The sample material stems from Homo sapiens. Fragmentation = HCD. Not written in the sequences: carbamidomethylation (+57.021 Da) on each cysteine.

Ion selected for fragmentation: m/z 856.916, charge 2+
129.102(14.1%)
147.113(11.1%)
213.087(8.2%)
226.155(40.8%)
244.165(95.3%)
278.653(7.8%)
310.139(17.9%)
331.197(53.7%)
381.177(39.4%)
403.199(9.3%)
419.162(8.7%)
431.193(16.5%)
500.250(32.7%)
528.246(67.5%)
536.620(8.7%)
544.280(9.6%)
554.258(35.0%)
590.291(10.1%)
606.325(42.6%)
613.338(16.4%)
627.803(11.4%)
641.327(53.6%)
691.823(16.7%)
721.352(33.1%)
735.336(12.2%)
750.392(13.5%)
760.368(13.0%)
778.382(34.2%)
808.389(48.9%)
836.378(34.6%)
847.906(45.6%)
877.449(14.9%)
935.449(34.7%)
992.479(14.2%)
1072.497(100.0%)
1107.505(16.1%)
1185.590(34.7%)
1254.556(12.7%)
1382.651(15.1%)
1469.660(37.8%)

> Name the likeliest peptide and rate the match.
PPDAFIHVDDFQSPK (near certain)

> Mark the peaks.
y1-H2O = 129.10, y1 = 147.11, internal PD = 213.09, y2-H2O = 226.16, y2 = 244.17, b3 = 310.14, y3 = 331.20, b4 = 381.18, internal PDAF = 431.19, a5 = 500.25, b5 = 528.25, b10²⁺ = 554.26, y5 = 606.33, b6 = 641.33, b12²⁺ = 691.82, y6 = 721.35, b13²⁺ = 735.34, a7 = 750.39, b7-H2O = 760.37, b7 = 778.38, y14²⁺ = 808.39, y7 = 836.38, prec-H2O²⁺ = 847.91, b8 = 877.45, y8 = 935.45, b9 = 992.48, y9 = 1072.50, b10 = 1107.51, y10 = 1185.59, b12 = 1382.65, b13 = 1469.66

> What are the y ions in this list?
y1, y2, y3, y5, y6, y7, y8, y9, y10 and y14.

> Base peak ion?
The ion y9 gives the peak at m/z 1072.497; it corresponds to the last 9 residues (HVDDFQSPK), charge 1+.